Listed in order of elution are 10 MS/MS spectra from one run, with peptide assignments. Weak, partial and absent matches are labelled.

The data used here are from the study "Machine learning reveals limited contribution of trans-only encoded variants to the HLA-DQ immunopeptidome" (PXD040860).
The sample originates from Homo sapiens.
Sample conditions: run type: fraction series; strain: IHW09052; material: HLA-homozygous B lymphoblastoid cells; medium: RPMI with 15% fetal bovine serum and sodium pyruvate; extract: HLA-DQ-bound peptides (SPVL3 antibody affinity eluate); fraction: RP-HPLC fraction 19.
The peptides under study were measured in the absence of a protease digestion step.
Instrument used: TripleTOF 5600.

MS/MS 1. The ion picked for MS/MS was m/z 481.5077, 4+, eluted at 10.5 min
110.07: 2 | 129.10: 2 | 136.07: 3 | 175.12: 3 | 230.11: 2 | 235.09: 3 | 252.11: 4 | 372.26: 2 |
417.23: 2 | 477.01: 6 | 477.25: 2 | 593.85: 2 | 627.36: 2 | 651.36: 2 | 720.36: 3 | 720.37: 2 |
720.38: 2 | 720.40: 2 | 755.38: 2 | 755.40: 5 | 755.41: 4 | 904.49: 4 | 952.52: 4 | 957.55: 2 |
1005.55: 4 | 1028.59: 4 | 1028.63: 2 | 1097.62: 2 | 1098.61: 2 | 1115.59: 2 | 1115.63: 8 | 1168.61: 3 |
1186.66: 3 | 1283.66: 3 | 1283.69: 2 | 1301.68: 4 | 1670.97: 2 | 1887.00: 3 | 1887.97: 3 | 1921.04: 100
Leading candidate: IIRDEQYTALSNM[Oxidation]PKK [0.90]
Chemical formula: C83H139N23O27S
Cleavages seen: 7 of 15
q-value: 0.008
Taxon: Homo sapiens
Ions assigned: y3 (372.26); y6 (720.37); y7 2+ (417.23); y8 (904.49); y9 (1005.55); y10 (1168.61); b5 (627.36); b6 (755.41); y1-H2O (129.10); prec-H2O 4+ (477.01); prec-NH3 4+ (477.25); Y immonium (136.07)

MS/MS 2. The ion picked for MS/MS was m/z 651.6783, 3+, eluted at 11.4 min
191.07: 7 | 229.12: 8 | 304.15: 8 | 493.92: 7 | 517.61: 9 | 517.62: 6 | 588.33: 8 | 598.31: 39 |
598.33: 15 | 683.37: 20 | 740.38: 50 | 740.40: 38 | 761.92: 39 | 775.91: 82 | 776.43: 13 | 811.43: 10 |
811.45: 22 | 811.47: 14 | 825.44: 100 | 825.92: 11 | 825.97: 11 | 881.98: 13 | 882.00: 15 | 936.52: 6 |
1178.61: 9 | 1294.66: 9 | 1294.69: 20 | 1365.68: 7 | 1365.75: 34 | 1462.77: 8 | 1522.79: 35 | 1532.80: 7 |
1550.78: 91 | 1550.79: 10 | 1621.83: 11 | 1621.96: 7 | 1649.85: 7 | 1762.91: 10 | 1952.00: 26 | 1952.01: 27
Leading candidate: KPRPTRAEGSDVANAVLDG [0.90]
Chemical formula: C81H137N27O29
Cleavages seen: 8 of 18
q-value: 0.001
Taxon: Homo sapiens
Ions assigned: y2 (191.07); y3 (304.15); b8 (936.52); b11 2+ (598.31); b12 (1294.69); b13 (1365.75); b13 2+ (683.37); b14 2+ (740.38); b15 (1550.79); b15 2+ (775.91); b16 (1649.85); b16 2+ (825.44); b17 2+ (881.98); b11-NH3 (1178.61); b15-H2O (1532.80); int. LD (229.12)

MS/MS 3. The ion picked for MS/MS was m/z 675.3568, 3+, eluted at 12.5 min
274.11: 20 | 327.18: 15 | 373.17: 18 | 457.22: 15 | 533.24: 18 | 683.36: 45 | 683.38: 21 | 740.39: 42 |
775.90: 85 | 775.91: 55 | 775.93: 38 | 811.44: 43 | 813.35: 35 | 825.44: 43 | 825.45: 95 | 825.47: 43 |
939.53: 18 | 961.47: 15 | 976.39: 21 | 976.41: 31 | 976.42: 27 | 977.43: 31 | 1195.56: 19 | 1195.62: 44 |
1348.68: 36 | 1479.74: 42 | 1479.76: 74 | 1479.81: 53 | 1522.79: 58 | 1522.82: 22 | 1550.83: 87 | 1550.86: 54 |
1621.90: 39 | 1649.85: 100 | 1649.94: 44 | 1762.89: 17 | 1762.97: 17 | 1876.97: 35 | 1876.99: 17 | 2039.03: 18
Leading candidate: KPRPTRAEGSDVANAVLDGA [0.90]
Chemical formula: C84H142N28O30
Cleavages seen: 6 of 19
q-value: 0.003
Taxon: Homo sapiens
Ions assigned: b11 (1195.62); b13 2+ (683.36); b14 (1479.76); b14 2+ (740.39); b15 (1550.83); b15 2+ (775.91); b16 (1649.85); b16 2+ (825.44); b17 (1762.97); y9-H2O (811.44); b13-NH3 (1348.68); a15 (1522.82); int. EGS (274.11)

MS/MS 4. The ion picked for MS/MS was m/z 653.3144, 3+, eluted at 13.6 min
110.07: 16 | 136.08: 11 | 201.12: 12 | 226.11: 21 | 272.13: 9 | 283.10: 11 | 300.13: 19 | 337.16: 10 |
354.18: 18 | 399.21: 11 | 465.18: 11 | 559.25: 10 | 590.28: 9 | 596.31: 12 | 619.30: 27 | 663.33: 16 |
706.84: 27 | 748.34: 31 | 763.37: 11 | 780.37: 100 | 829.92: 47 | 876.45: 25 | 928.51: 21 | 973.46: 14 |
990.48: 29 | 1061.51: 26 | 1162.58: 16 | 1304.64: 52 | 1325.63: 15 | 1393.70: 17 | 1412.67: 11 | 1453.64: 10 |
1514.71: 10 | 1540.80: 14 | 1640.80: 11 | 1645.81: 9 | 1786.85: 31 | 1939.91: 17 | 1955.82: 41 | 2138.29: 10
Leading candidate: GNQVFSYTANKEIRTDD [0.99]
Chemical formula: C83H128N24O31
Cleavages seen: 11 of 16
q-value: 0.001
Taxon: Homo sapiens
Ions assigned: y5 (619.30); y6 (748.34); y7 (876.45); y8 (990.48); y9 (1061.51); y10 (1162.58); y11 (1325.63); y11 2+ (663.33); y12 (1412.67); y12 2+ (706.84); y13 2+ (780.37); y14 2+ (829.92); y15 (1786.85); b3 (300.13); y8-NH3 (973.46); y14-H2O (1640.80); b3-NH3 (283.10); Y immonium (136.08)

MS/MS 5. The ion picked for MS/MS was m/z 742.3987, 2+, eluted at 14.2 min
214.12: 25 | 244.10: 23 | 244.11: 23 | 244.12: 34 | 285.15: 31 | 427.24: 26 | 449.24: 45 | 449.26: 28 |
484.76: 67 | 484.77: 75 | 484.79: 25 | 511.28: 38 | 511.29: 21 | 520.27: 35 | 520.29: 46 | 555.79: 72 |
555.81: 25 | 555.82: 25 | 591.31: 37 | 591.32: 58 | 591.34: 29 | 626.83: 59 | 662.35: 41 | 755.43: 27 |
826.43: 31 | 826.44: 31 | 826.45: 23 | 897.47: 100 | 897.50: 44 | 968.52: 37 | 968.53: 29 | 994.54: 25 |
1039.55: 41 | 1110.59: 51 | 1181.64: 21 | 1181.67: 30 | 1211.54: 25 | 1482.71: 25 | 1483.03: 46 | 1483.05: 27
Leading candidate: GVSAARAAAAAAAAAAAAA [0.80]; alternatively APPSALFAAAAAAAAAAA [0.10]
The evidence is split between these peptides.
Ions assigned, assuming the first: b9 (755.43); b10 (826.45); b11 (897.50); b11 2+ (449.26); b12 (968.53); b12 2+ (484.77); b13 (1039.55); b13 2+ (520.29); b14 (1110.59); b14 2+ (555.81); b15 (1181.64); b15 2+ (591.32); b16 2+ (626.83); b17 2+ (662.35); y4-H2O (285.15); b13-H2O 2+ (511.28)

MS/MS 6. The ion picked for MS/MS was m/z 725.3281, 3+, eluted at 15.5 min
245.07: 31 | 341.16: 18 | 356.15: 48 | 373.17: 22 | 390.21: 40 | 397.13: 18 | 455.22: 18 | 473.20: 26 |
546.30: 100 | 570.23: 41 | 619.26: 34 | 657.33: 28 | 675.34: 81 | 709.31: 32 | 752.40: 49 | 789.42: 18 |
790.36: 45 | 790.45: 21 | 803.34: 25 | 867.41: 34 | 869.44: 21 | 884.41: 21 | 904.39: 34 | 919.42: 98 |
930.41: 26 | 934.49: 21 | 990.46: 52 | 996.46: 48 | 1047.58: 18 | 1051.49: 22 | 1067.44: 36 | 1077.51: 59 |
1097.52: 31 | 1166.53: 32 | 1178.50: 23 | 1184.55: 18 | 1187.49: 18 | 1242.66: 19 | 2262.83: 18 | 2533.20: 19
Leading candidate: SPLPEEVDETSAEDEGVSQR [0.90]
Chemical formula: C88H140N24O40
Cleavages seen: 8 of 19
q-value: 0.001
Taxon: Homo sapiens
Ions assigned: y3 (390.21); y5 (546.30); y6 (675.34); y7 (790.36); y8 (919.42); y9 (990.46); b8 (867.41); b9 (996.46); b11 (1184.55); y6-H2O (657.33); y17-NH3 2+ (930.41); b11-H2O (1166.53); int. PEE (356.15); int. PEEV (455.22)

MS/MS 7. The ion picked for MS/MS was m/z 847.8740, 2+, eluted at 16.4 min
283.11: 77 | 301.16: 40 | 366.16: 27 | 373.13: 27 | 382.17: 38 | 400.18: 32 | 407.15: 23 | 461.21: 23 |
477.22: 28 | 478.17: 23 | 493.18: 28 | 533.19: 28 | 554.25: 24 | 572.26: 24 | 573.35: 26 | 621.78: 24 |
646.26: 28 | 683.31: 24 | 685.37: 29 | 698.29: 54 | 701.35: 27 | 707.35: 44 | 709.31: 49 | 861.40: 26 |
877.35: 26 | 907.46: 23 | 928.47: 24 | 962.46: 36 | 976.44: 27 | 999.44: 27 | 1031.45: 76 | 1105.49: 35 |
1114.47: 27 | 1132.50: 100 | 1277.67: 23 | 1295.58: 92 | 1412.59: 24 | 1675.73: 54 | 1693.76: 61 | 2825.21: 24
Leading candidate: QGDVYTCQVEHTSLD [0.90]
Chemical formula: C70H107N19O28S
Cleavages seen: 4 of 14
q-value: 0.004
Taxon: Homo sapiens
Ions assigned: y5 (572.26); y9 (1031.45); y10 (1132.50); y11 (1295.58); b4 (400.18); y5-H2O (554.25); y6-H2O (683.31); y10-H2O (1114.47); b3-H2O (283.11); b4-H2O (382.17); b8-H2O (877.35); b9-H2O (976.44); b10-H2O (1105.49); b11-H2O 2+ (621.78)

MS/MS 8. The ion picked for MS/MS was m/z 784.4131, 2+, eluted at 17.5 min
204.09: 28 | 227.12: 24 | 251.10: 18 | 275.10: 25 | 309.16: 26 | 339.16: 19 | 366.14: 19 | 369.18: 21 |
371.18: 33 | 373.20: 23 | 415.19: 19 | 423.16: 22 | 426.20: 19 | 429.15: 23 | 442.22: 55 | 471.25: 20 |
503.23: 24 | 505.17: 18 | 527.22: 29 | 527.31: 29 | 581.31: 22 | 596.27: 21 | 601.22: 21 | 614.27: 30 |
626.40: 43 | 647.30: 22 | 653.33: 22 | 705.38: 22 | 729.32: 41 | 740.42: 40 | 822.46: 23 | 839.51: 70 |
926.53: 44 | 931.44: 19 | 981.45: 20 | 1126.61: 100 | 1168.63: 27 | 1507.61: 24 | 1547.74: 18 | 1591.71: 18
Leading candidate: GVIKEVNVSPCPTQP [0.90]
Chemical formula: C68H114N18O22S
Cleavages seen: 6 of 14
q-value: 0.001
Taxon: Homo sapiens
Ions assigned: y4 (442.22); y7 (729.32); b5 (527.31); b6 (626.40); b7 (740.42); b8 (839.51); b9 (926.53); b11 (1126.61); y5-H2O (527.22); int. KEVN (471.25)

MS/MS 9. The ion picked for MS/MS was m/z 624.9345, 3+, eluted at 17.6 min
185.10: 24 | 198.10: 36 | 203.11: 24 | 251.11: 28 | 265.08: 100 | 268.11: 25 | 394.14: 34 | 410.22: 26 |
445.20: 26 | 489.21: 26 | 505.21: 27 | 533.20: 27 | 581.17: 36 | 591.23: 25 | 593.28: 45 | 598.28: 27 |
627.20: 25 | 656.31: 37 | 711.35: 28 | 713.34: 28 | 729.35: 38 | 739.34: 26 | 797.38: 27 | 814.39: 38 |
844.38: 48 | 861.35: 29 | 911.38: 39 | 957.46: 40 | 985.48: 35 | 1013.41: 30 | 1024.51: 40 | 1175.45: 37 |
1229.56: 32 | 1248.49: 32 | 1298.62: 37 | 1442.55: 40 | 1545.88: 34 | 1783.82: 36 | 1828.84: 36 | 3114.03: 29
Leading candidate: DPSREATSLGSQSYEDM [0.90]
Chemical formula: C75H117N21O33S
Cleavages seen: 5 of 16
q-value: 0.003
Taxon: Homo sapiens
Ions assigned: y2 (265.08); b6 (656.31); b8 (844.38); b9 (957.46); b12 (1229.56); b7-H2O (739.34); b13-H2O (1298.62)

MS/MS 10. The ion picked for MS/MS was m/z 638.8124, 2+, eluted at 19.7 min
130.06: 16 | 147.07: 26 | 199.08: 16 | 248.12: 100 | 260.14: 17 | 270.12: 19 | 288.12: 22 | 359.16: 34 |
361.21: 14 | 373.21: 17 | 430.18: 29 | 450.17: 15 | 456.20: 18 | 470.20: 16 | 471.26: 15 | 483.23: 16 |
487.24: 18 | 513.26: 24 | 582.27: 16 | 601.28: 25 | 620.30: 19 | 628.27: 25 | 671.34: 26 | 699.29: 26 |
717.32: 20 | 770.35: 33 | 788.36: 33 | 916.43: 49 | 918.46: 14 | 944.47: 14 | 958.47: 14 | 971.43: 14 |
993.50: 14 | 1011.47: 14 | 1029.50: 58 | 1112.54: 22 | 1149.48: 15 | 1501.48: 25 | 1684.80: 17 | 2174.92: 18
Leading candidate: WTAADTAAQITQ [0.90]
Chemical formula: C55H85N15O20
Cleavages seen: 5 of 11
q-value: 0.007
Ions assigned: y2 (248.12); y3 (361.21); y9 (918.46); b7 (717.32); b8 (788.36); b9 (916.43); b10 (1029.50); y4-H2O (471.26); b6-H2O (628.27); b8-H2O (770.35); b10-H2O (1011.47); b11-H2O (1112.54); a2 (260.14); int. ADT (288.12)